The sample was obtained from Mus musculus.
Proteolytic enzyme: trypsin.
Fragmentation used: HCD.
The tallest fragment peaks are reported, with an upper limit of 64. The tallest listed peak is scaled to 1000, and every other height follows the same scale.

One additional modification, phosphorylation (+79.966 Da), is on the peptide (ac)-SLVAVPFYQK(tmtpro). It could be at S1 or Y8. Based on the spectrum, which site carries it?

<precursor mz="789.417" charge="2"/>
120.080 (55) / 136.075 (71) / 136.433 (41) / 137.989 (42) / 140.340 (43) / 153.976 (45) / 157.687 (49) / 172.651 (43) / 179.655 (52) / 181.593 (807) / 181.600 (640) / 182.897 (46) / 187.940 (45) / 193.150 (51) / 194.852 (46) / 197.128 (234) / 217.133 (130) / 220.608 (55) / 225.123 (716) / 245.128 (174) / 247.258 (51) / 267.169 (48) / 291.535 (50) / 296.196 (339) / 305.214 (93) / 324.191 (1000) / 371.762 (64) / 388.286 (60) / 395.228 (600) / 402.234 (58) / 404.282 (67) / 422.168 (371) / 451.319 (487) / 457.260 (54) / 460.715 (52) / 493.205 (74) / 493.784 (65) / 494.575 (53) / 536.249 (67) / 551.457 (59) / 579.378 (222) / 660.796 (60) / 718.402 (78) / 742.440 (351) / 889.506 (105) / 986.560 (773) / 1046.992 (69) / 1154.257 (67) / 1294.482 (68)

The modified site is S1, giving (ac)-S(ph)LVAVPFYQK(tmtpro). When tested against b_3 at 422.168, y_3 at 742.440 and y_5 at 986.560, the placement at S1 holds and the placement at Y8 does not.

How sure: confident
Assignments:
324.191,b_3-H3PO4
986.560,y_5
225.123,b_2-H3PO4
395.228,b_4-H3PO4
451.319,y_1
422.168,b_3
742.440,y_3
197.128,int VP
579.378,y_2
245.128,int PF
217.133,int PF-CO
889.506,y_4
305.214,cleaved tag
493.205,b_4
136.075,Imm-Y
536.249,int PFYQ
493.784,y_5^2
120.080,Imm-F